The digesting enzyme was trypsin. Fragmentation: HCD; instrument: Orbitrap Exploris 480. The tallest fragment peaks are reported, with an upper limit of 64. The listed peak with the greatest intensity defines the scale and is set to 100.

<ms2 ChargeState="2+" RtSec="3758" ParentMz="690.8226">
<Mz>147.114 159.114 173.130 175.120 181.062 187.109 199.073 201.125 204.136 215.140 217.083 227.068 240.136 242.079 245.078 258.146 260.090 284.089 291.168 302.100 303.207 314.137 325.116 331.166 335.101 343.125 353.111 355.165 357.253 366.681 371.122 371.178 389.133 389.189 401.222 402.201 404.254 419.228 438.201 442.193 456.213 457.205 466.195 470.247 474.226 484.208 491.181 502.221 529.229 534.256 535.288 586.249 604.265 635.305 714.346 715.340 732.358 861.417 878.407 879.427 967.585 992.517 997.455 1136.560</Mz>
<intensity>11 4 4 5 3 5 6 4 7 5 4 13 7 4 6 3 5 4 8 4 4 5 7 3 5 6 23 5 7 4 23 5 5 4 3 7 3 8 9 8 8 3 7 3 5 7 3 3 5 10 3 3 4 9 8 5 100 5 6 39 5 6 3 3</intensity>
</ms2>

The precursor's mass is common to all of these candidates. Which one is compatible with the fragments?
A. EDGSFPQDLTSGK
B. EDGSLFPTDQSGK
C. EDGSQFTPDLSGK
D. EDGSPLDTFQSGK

The answer is B, EDGSLFPTDQSGK.

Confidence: 99%
Explained peaks: 147.114 y1, 204.136 y2, 291.168 y3, 419.228 y4, 534.256 y5, 635.305 y6, 732.358 y7, 366.681 y7++, 879.427 y8, 992.517 y9, 1136.560 y11, 245.078 b2, 302.100 b3, 389.133 b4, 502.221 b5, 187.109 y2-NH3, 401.222 y4-H2O, 402.201 y4-NH3, 714.346 y7-H2O, 861.417 y8-H2O, 227.068 b2-H2O, 284.089 b3-H2O, 371.122 b4-H2O, 484.208 b5-H2O, 217.083 a2, 474.226 a5, 173.130 internal SL-CO, 201.125 internal SL, 240.136 internal GSL-H2O, 242.079 internal DGS-H2O, 258.146 internal GSL, 260.090 internal DGS, 314.137 internal PTD, 529.229 internal PTDQS, 586.249 internal PTDQSG